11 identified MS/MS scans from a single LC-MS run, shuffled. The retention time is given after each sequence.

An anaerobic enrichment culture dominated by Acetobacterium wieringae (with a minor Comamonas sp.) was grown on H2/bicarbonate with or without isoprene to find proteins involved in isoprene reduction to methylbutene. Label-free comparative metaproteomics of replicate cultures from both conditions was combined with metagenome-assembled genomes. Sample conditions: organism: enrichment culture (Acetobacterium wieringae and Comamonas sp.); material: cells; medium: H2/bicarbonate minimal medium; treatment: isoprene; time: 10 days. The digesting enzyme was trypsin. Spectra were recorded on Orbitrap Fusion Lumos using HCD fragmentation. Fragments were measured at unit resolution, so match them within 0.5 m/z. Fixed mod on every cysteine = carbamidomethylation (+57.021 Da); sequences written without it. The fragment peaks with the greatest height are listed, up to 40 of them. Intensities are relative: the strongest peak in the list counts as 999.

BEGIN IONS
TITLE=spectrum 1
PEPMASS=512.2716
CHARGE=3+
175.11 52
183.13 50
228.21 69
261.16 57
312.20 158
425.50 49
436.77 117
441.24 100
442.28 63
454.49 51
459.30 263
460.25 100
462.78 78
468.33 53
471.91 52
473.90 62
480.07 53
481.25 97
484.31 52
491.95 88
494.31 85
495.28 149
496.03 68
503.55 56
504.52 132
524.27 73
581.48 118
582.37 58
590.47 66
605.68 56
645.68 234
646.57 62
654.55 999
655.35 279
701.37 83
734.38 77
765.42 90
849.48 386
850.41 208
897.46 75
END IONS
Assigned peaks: y2 +NK at 261.16, y4 +PT at 459.30, y8^2+ at 491.95, y10^2+ +LD at 605.68, y11^2+ +P at 654.55, y11^3+ at 436.77, b2 +VK at 228.21, b8^2+ at 481.25, y4-H2O at 441.24, y7-H2O at 849.48, y4 M+1 at 460.25, y7-H2O M+1 at 850.41
Possible peptides:
- VKPLDDRHDPTNK (prob. 98%)
Retention time: 21.0 min

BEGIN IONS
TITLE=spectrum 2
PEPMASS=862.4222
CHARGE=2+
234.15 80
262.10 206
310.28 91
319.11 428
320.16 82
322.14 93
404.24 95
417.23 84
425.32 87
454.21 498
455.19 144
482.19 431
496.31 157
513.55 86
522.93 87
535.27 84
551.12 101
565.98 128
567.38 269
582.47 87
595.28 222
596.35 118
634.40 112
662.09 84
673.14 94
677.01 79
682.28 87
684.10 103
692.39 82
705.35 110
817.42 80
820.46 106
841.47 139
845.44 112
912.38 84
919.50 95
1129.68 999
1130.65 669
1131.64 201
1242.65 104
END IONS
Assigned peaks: y4 at 404.24, y5 +M at 535.27, y6 +V at 634.40, y7 +A at 705.35, y8 +D at 820.46, y9 +V at 919.50, y11 +PI at 1129.68, y12 +I at 1242.65, b2 +CT at 262.10, b3 +G at 319.11, b4 +Y at 482.19, b5 +I at 595.28, b6 +P at 692.39, a2 at 234.15, a4 at 454.21, a5 at 567.38, y11 M+1 at 1130.65
Possible peptides:
- CTGYIPIVDAVMDAAK (prob. 99%)
Retention time: 43.2 min

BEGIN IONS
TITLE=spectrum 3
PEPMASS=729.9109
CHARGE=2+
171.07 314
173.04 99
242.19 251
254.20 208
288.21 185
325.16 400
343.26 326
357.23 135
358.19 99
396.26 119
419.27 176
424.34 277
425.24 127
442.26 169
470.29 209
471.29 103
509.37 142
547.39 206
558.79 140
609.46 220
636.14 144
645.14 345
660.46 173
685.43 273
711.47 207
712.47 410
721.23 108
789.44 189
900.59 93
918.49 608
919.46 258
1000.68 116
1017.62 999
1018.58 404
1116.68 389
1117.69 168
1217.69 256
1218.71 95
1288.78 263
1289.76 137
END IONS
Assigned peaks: y4 at 419.27, y5 +K at 547.39, y6 +L at 660.46, y7 +E at 789.44, y8 +E at 918.49, y9 +V at 1017.62, y9^2+ at 509.37, y10 +V at 1116.68, y10^2+ at 558.79, y11 +T at 1217.69, y11^2+ at 609.46, y12 +A at 1288.78, y12^2+ at 645.14, b2 +AV at 171.07, b3 +A at 242.19, b4 +T at 343.26, b5 +V at 442.26, y8-H2O at 900.59, y12-H2O^2+ at 636.14, y13-H2O^2+ at 685.43, b4-H2O at 325.16, b5-H2O at 424.34, parent-H2O^2+ at 721.23, y8 M+1 at 919.46, y9 M+1 at 1018.58, y10 M+1 at 1117.69, y11 M+1 at 1218.71, y12 M+1 at 1289.76
Possible peptides:
- AVATVVEELKANSK (prob. 99%)
Retention time: 31.2 min

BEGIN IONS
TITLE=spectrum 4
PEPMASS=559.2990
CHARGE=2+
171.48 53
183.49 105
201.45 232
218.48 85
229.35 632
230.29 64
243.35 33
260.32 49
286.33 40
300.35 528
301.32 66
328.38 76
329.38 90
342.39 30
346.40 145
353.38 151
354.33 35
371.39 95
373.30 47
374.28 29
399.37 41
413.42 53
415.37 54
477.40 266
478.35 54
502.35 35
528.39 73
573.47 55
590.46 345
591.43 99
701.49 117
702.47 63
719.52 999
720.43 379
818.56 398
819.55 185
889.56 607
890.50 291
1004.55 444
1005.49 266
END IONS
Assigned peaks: y2 +AK at 218.48, y3 +Q at 346.40, y4 +M at 477.40, y5 +L at 590.46, y6 +E at 719.52, y7 +V at 818.56, y8 +A at 889.56, y9 +D at 1004.55, b2 +LD at 229.35, b3 +A at 300.35, b4 +V at 399.37, b5 +E at 528.39, y3-H2O at 328.38, y3-NH3 at 329.38, y5-NH3 at 573.47, y6-H2O at 701.49, a4 at 371.39, a2 or y2-NH3 at 201.45, y4 M+1 at 478.35, y5 M+1 at 591.43, y6 M+1 at 720.43, y7 M+1 at 819.55, y8 M+1 at 890.50, y9 M+1 at 1005.49
Possible peptides:
- LDAVELMQAK (prob. 99%)
Retention time: 33.7 min

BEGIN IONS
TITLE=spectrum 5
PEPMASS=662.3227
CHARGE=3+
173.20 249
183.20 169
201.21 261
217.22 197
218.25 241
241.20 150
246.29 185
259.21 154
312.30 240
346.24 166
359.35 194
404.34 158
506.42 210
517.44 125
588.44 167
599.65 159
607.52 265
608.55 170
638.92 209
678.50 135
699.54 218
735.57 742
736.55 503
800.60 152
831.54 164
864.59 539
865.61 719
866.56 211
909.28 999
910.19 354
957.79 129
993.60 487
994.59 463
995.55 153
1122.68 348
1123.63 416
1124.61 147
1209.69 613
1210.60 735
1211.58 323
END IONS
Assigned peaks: y2 +AK at 218.25, y4 +AD at 404.34, y5 +I at 517.44, y5^2+ at 259.21, y6 +A at 588.44, y8 +DQ at 831.54, y14^2+ at 735.57, y16^2+ +ME at 865.61, y17^2+ +S at 909.28, y18^2+ +P at 957.79, y18^3+ at 638.92, b13^2+ at 699.54, y2-NH3 at 201.21
Possible peptides:
- APSMERPAGAWDQAIADAK (prob. 99%)
Retention time: 31.9 min

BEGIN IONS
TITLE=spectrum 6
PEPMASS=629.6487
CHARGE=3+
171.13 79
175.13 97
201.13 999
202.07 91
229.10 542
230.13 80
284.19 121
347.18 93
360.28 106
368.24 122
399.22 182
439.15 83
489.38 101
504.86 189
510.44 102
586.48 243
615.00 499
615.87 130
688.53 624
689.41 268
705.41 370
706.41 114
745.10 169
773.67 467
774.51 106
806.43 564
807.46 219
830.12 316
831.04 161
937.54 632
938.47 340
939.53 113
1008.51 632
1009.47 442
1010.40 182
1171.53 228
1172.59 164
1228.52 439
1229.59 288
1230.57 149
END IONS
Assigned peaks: y1 +R at 175.13, y3 +GK at 360.28, y4 +E at 489.38, y6 +SE at 705.41, y7 +T at 806.43, y8 +M at 937.54, y9 +A at 1008.51, y9^2+ at 504.86, y10 +Y at 1171.53, y10^2+ at 586.48, y11 +G at 1228.52, y11^2+ at 615.00, y12^2+ +F at 688.53, y13^2+ +L at 745.10, y14^2+ +G at 773.67, y15^2+ +L at 830.12, b2 +DL at 229.10, b4 +LG at 399.22, a2 at 201.13, y6 M+1 at 706.41, y7 M+1 at 807.46, y8 M+1 at 938.47, y9 M+1 at 1009.47, y10 M+1 at 1172.59, y11 M+1 at 1229.59
Possible peptides:
- DLLGLFGYAMTSEEGKR (prob. 99%)
Retention time: 42.9 min

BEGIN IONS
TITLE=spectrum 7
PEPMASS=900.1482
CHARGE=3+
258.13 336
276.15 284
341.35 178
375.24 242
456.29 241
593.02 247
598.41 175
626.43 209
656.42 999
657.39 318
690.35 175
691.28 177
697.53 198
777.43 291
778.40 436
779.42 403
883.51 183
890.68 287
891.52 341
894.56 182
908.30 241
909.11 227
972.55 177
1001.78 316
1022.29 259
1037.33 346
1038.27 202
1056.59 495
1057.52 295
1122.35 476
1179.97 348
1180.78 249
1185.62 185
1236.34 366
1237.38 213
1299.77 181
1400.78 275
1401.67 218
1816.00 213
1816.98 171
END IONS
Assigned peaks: y2 +EK at 276.15, y3 +V at 375.24, y6 +PAL at 656.42, y10 at 1056.59, y11^2+ +K at 593.02, y12 +D at 1299.77, y13 +T at 1400.78, y17 at 1816.00, y18^2+ +W at 1001.78, y19^2+ +A at 1037.33, y21^2+ +GI at 1122.35, y22^2+ +D at 1179.97, y23^2+ +I at 1236.34, b3 +KVI at 341.35, b4 +D at 456.29, b6 +GI at 626.43, b7 +A at 697.53, b8 +W at 883.51, b11 +SNT at 1185.62, b18^2+ at 972.55, b19^2+ +V at 1022.29, y2-H2O at 258.13, a6 at 598.41, b17^2+ or y17^2+ at 908.30, y6 M+1 at 657.39, y10 M+1 at 1057.52, y13 M+1 at 1401.67, y17 M+1 at 1816.98
Possible peptides:
- KVIDGIAWSNTLTDKGDEVPALVEK (prob. 99%)
Retention time: 35.6 min

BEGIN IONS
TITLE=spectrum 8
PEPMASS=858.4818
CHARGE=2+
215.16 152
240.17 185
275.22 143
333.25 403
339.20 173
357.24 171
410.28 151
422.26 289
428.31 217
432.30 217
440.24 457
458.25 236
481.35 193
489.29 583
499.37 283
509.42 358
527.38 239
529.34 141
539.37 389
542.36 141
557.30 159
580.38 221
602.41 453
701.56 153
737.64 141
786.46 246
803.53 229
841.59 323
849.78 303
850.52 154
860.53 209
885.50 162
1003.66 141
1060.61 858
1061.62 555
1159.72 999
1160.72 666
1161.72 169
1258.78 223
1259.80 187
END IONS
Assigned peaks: y2 +KK at 275.22, y7 at 803.53, y9 +TV at 1003.66, y10 +G at 1060.61, y11 +V at 1159.72, y11^2+ at 580.38, y12 +V at 1258.78, y14^2+ +NT at 737.64, b3 +ELN at 357.24, b4 +T at 458.25, b5 +V at 557.30, b3-H2O at 339.20, b4-H2O at 440.24, b5-H2O at 539.37, a2 at 215.16, a5 at 529.34, y7-NH3 or a8 at 786.46, y8-NH3 or a9 at 885.50, parent-H2O^2+ at 849.78, y10 M+1 at 1061.62, y11 M+1 at 1160.72, y12 M+1 at 1259.80
Possible peptides:
- ELNTVVGTVGKDEVKK (prob. 99%)
Retention time: 27.2 min

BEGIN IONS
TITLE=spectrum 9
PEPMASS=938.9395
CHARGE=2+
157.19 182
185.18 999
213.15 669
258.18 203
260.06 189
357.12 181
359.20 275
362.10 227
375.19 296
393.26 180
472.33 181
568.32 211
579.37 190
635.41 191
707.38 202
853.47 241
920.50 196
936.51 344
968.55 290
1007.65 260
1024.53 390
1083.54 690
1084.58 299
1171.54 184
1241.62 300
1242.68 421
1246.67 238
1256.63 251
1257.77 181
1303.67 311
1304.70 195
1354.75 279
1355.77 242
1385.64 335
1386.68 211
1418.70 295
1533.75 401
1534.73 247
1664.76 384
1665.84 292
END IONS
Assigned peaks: y2 +LK at 260.06, y3 +V at 359.20, y4 +I at 472.33, y5 +Y at 635.41, y7 +SM at 853.47, y8 +D at 968.55, y9 +D at 1083.54, y10 +Y at 1246.67, y11 +G at 1303.67, y12 +D at 1418.70, y13 +D at 1533.75, y14 +M at 1664.76, b2 +LV at 213.15, b9 at 1024.53, b11 +SM at 1242.68, a2 at 185.18, y9 M+1 at 1084.58, y11 M+1 at 1304.70, y13 M+1 at 1534.73, y14 M+1 at 1665.84
Possible peptides:
- LVMDDGYDDSMYIVLK (prob. 99%)
Retention time: 39.0 min

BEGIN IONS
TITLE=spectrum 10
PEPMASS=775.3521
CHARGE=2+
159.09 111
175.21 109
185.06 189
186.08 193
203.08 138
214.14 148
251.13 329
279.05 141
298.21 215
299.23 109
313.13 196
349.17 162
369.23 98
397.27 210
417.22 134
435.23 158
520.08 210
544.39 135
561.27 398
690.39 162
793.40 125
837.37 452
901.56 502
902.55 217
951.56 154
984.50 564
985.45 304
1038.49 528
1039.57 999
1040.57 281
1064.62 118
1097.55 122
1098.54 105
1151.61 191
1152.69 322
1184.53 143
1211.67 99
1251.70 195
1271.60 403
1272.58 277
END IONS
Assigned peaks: y1 +R at 175.21, y3 +SS at 349.17, y5 +PD at 561.27, y6 +E at 690.39, y7 +F at 837.37, y8 +F at 984.50, y9 +I at 1097.55, y10 +S at 1184.53, y11 +S at 1271.60, b2 +FM at 279.05, b4-H2O at 435.23, a2 at 251.13, y8 M+1 at 985.45, y9 M+1 at 1098.54, y11 M+1 at 1272.58
Possible peptides:
- FMSSIFFEPDSSR (prob. 99%)
Retention time: 38.5 min

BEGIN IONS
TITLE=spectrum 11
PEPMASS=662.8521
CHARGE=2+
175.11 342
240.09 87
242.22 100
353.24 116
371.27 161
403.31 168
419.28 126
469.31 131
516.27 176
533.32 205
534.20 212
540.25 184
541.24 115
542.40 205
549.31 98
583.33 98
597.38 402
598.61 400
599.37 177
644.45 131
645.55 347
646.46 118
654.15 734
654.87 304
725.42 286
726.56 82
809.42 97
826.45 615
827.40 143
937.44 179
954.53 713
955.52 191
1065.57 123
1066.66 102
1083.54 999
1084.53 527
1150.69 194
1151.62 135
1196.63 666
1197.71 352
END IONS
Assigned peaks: y1 +R at 175.11, y3 +LD at 403.31, y4 +H at 540.25, y5 +G at 597.38, y6 +Q at 725.42, y7 +T at 826.45, y8 +Q at 954.53, y9 +E at 1083.54, y9^2+ at 542.40, y10 +L at 1196.63, b2 +KL at 242.22, b3 +E at 371.27, b10 at 1150.69, y7-NH3 at 809.42, y8-NH3 at 937.44, y9-H2O at 1065.57, y9-H2O^2+ at 533.32, b3-H2O at 353.24, b5-NH3 at 583.33, parent-H2O^2+ at 654.15, y6 M+1 at 726.56, y7 M+1 at 827.40, y8 M+1 at 955.52, y9-H2O M+1 at 1066.66, y9 M+1 at 1084.53, b10 M+1 at 1151.62, y10 M+1 at 1197.71
Possible peptides:
- KLEQTQGHLDR (prob. 99%)
Retention time: 21.2 min